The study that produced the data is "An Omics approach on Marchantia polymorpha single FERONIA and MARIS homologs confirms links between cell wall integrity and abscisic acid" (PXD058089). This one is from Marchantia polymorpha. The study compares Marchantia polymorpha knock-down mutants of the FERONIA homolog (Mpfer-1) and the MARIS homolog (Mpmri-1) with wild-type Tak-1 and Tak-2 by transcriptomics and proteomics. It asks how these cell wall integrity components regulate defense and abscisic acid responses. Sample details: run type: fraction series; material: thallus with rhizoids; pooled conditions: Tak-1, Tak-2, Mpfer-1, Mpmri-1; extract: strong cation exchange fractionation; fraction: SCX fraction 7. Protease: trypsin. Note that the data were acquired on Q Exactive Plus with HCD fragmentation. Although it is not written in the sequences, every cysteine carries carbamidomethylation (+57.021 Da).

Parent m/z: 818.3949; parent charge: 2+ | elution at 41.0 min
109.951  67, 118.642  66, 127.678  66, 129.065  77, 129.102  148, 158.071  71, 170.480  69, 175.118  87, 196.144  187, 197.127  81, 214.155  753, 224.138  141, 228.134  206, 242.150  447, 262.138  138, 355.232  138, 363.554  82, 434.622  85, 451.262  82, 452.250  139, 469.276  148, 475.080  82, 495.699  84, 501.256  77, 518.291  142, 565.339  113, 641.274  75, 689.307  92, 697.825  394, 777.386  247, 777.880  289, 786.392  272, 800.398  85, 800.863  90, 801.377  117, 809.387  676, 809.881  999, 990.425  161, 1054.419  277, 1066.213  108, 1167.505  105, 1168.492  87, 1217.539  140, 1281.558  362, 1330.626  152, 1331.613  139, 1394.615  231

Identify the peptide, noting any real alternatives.
QIINICM(ox)NDQKDK (99%)

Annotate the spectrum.
262.138,y2+
518.291,y4+
1054.419,y8+
1167.505,y9+
1281.558,y10+
641.274,y10++
1394.615,y11+
697.825,y11++
242.150,b2+
355.232,b3+
469.276,b4+
129.102,y1-H2O+
501.256,y4-NH3+
990.425,y8-CH4SO+
689.307,y11-NH3++
224.138,b2-H2O+
451.262,b4-H2O+
452.250,b4-NH3+
565.339,b5-NH3+
214.155,a2+
786.392,parent-CH4SO++
809.387,parent-H2O++
809.881,parent-NH3++
228.134,internal IN

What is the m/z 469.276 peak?
Assignment for m/z 469.276: b4+, i.e. the first 4 residues (QIIN), charge 1+.